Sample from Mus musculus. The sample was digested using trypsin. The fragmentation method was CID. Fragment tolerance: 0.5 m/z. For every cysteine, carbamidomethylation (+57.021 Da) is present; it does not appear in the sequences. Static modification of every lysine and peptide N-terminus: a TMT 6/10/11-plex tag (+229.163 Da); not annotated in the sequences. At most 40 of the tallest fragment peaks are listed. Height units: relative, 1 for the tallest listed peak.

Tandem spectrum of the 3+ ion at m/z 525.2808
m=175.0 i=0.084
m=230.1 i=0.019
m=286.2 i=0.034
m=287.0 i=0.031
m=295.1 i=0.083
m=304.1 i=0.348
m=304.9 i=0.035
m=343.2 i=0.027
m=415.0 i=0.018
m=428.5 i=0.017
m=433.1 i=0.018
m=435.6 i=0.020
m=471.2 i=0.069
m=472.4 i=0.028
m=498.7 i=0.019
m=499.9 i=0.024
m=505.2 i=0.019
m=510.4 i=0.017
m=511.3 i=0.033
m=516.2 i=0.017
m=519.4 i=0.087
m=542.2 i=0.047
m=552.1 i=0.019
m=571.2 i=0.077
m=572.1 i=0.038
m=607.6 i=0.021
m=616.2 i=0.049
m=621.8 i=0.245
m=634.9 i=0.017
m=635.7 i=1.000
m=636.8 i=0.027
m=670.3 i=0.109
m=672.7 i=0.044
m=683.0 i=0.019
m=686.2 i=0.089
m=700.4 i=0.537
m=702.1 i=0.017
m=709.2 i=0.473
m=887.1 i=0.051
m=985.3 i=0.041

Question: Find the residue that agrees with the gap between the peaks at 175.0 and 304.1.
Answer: The residue mass of glutamate (E) is 129.0, which matches the gap of 129.1.

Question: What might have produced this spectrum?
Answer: LQAQWEREER (confident)

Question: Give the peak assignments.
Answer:
ion	m/z
y1	175.0
y4++	295.1
y2	304.1
b1	343.2
y3	433.1
b2	471.2
b2 isotope	472.4
precursor-H2O+++	519.4
b3	542.2
y9++	616.2
b8++	635.7
b4	670.3
b9++	700.4

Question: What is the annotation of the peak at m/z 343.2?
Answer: The peak at m/z 343.2 is assigned to b1, which represents the first residue (L), charge 1+.

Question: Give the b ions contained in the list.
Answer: b1, b2, b3, b4, b8 and b9.